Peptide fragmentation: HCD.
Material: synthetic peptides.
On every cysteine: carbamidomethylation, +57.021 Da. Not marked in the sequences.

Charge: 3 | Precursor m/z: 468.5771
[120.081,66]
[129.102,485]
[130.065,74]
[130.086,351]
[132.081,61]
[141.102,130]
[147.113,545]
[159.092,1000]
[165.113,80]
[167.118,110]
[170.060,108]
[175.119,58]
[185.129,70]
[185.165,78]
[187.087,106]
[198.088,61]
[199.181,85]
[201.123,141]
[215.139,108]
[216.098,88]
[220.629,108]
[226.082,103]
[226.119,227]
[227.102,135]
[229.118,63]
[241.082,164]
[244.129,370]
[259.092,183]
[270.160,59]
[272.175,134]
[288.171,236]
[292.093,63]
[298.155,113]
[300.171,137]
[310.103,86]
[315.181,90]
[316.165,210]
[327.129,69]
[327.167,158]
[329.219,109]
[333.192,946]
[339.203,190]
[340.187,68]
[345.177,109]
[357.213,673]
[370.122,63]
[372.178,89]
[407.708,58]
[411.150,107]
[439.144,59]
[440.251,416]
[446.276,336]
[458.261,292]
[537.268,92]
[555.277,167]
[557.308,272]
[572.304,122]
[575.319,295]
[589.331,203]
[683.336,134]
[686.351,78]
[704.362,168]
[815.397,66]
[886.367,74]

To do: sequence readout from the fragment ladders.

Precursor record: m/z 468.5771 | charge 3+ | neutral mass 1402.709 Da.

y series, read from the C-terminus, beginning at water plus a proton (19.018):
y1 147.113: +128.095 = K
y2 333.192: +186.079 = W
y3 446.276: +113.084 = L/I
y4 575.319: +129.043 = E
y5 704.362: +129.043 = E
The gap from the last y ion to the whole peptide (MH+) is 699.35, which corresponds to residues not identified by this step

Series: b; read from: N-terminus; start: a proton (1.007):
b2 244.129: +243.122 = tentatively D + K, or R + S, order unknown
b3 357.213: +113.084 = L/I
b4 458.261: +101.048 = T
b5 572.304: +114.043 = N

Between the cleavages of b 572.304 and y 704.362, by the precursor mass: 128.06 = Q

That gives [243.122]LTNQEELWK; these steps do not settle the rest. Any L could be I.

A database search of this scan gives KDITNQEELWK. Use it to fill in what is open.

The gap of 243.122 is KD, calculated 243.122.
The peptide's calculated mass is 1402.709 Da.

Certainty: 99%
Labelled peaks: y(1)-H2O = 129.102, y(1)-NH3 = 130.086, y(1) = 147.113, imm W = 159.092, internal-TN-H2O = 198.088, internal-DI-CO = 201.123, internal-IT = 215.139, internal-TN = 216.098, b(4)-H2O^2+ = 220.629, b(2)-H2O = 226.119, b(2)-NH3 = 227.102, internal-DI = 229.118, internal-EE-H2O = 241.082, b(2) = 244.129, internal-EE = 259.092, internal-LW-CO = 272.175, internal-LW = 300.171, y(2)-H2O = 315.181, y(2)-NH3 = 316.165, a(3) = 329.219, y(2) = 333.192, b(3)-H2O = 339.203, b(3)-NH3 = 340.187, b(3) = 357.213, internal-EEL = 372.178, y(6)-H2O^2+ = 407.708, b(4)-H2O = 440.251, y(3) = 446.276, b(4) = 458.261, b(5)-NH3 = 555.277, y(4)-H2O = 557.308, b(5) = 572.304, y(4) = 575.319, b(6)-NH3 = 683.336, y(5)-H2O = 686.351, y(5) = 704.362, y(6)-NH3 = 815.397